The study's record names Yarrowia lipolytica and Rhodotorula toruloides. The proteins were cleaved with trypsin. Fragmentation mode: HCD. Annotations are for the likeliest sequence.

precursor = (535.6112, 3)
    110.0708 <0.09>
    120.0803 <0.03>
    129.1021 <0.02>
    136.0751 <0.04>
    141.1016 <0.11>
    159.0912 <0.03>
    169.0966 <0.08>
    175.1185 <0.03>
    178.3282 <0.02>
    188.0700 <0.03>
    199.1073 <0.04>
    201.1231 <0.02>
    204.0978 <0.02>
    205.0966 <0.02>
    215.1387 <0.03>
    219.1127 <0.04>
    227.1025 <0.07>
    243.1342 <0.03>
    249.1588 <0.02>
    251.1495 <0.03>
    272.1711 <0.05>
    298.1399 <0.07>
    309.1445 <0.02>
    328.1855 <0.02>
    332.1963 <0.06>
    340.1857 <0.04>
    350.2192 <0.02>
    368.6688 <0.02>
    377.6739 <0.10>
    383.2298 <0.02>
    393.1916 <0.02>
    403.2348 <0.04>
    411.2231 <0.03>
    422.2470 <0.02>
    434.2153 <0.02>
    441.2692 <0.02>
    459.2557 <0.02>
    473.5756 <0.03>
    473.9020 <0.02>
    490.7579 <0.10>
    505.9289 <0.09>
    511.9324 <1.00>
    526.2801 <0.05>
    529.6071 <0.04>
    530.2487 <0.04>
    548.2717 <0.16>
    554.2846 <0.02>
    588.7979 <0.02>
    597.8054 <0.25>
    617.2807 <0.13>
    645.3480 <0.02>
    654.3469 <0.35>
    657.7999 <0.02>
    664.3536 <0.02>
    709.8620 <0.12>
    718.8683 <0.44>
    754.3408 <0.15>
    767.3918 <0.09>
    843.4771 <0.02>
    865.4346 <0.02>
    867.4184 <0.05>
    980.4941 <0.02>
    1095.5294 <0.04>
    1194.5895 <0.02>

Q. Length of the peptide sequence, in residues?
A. It has 14 residues.

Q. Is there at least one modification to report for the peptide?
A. Nope.

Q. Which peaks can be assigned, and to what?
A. Imm-H 110.0708, a2 141.1016, b2 169.0966, y1 175.1185, int. PE-CO 199.1073, int. EL-CO 215.1387, int. PE 227.1025, int. EL 243.1342, int. IH 251.1495, b3 298.1399, y5 2+ 309.1445, int. LVD 328.1855, int. PEL 340.1857, y6-H2O 2+ 368.6688, y6 2+ 377.6739, a4 383.2298, y3 393.1916, b4 411.2231, y7 2+ 434.2153, int. LVDL 441.2692, y8 2+ 490.7579, y13 3+ 511.9324, precursor-H2O 3+ 529.6071, y4 530.2487, y9 2+ 548.2717, int. PELVD 554.2846, y10-H2O 2+ 588.7979, y10 2+ 597.8054, y5 617.2807, y11-H2O 2+ 645.3480, y11 2+ 654.3469, y12-H2O 2+ 709.8620, y12 2+ 718.8683, y6 754.3408, y13 2+ 767.3918, y7 867.4184, y9 1095.5294

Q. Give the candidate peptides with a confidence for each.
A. APELVDLIHSHSMR - very strong